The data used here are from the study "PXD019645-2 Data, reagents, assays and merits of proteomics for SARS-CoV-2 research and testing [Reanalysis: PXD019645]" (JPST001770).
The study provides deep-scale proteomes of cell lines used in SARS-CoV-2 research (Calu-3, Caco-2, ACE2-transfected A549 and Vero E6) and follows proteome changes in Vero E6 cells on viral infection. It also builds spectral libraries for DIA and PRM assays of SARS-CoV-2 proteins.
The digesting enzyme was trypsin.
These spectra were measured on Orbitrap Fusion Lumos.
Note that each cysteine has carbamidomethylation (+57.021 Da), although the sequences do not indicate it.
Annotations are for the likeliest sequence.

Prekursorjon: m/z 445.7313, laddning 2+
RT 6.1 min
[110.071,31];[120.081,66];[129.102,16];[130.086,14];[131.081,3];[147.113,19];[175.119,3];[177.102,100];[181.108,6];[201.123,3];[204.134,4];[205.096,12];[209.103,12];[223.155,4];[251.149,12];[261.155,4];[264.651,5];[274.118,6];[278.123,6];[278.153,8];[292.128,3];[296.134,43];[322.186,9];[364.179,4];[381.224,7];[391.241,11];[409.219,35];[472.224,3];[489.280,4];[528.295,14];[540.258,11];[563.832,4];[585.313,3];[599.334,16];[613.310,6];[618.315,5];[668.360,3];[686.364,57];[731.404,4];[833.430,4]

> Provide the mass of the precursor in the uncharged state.
Mass (neutral) 889.448 Da, computed as (m/z − 1.00728) × 2.

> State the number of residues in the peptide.
Peptide length = 8 residues.

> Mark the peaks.
110.071 (Imm-H); 120.081 (Imm-F); 129.102 (y1-H2O+); 130.086 (y1-NH3+); 147.113 (y1+); 177.102 (a2+); 181.108 (internal AH-CO); 205.096 (b2+); 209.103 (internal AH); 223.155 (internal HL-CO); 251.149 (internal HL); 264.651 (y4++); 274.118 (b3-H2O+); 278.123 (internal SAH-H2O); 278.153 (y2+); 292.128 (b3+); 296.134 (internal SAH); 322.186 (internal AHL); 391.241 (y3+); 409.219 (internal SAHL); 528.295 (y4+); 585.313 (a6+); 599.334 (y5+); 613.310 (b6+); 668.360 (y6-H2O+); 686.364 (y6+); 833.430 (y7+)

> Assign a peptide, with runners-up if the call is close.
GFSAHLMK - secure, 99%

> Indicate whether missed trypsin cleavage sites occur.
There are none.